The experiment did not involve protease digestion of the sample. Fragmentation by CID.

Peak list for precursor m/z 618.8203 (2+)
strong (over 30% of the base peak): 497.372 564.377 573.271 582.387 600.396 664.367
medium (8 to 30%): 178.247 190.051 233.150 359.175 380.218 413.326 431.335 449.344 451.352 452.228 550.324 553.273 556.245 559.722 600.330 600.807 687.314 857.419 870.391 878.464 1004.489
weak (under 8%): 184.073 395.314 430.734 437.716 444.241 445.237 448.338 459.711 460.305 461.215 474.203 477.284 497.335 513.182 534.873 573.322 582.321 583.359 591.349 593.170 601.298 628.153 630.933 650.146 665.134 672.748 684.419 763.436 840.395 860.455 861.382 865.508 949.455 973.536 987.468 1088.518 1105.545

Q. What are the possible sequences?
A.
1. NMLDVNGLFTL (prob. 0.99)

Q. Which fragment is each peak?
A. 233.150 (y2), 359.175 (b3), 380.218 (y3), 474.203 (b4), 550.324 (y5), 556.245 (b5-NH3), 573.271 (b5), 664.367 (y6), 687.314 (b6), 763.436 (y7), 840.395 (b8-NH3), 857.419 (b8), 860.455 (y8-H2O), 878.464 (y8), 973.536 (y9-H2O), 987.468 (b9-NH3), 1004.489 (b9), 1088.518 (b10-NH3), 1105.545 (b10)

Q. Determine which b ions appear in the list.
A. b3, b4, b5, b6, b8, b9 and b10.

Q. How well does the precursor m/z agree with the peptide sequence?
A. Error in ppm: +3.3 (calculated m/z 618.8183).

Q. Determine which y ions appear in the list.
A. y2, y3, y5, y6, y7 and y8.

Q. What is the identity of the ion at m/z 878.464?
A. m/z 878.464 is identified as y8, representing the last 8 residues (DVNGLFTL), charge 1+.